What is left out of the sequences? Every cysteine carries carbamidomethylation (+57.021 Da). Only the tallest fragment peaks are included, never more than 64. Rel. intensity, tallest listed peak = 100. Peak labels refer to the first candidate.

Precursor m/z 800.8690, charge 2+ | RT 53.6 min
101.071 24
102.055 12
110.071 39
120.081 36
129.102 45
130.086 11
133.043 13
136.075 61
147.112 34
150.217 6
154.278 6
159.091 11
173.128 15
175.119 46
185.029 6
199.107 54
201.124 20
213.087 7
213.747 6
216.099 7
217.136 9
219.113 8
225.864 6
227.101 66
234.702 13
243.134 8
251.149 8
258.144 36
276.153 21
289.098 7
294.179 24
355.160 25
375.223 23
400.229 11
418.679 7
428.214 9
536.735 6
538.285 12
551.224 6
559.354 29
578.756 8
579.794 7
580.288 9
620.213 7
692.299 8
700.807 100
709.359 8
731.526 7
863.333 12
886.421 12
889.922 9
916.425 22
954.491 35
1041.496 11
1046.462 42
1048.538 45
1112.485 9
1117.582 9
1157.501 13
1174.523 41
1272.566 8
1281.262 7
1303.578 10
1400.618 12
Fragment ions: y_1 at 147.11, y_2 at 276.15, y_3 at 375.22, y_4 at 538.29, y_7 at 886.42, y_8 at 1046.46, y_9 at 1174.52, y_10 at 1303.58, y_11 at 1400.62, y_11++ at 700.81, b_2 at 201.12, y_1-H2O at 129.10, y_1-NH3 at 130.09, y_2-H2O at 258.14, y_9-NH3 at 1157.50, y_9-H2O++ at 578.76, y_11-NH3++ at 692.30, a_2 at 173.13, internal-PE-CO at 199.11, internal-PE at 227.10, internal-QC at 289.10, internal-PEQ at 355.16, Q immonium at 101.07, E immonium at 102.06, F immonium at 120.08, C(cam) immonium at 133.04, Y immonium at 136.08
Best match: LSPEQCSNFYVEK
Est. probability: 99%
PTMs: only the fixed ones; Elemental formula: C70H105N17O24S; Calculated monoisotopic mass: 1599.7239 Da; Mass error: -0.3 ppm; Intensity explained: 61%; Organism: Homo sapiens; Precursor neutral mass: 1599.723 Da; Residues whose order the peaks leave open: L1-S2, S7-F9

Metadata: Sample origin: Homo sapiens. Sample conditions: material: tumor tissue; clinical group: adamantinomatous craniopharyngioma. Enzyme used for proteolysis: trypsin. Precursors were fragmented using HCD; instrument: Q Exactive Plus.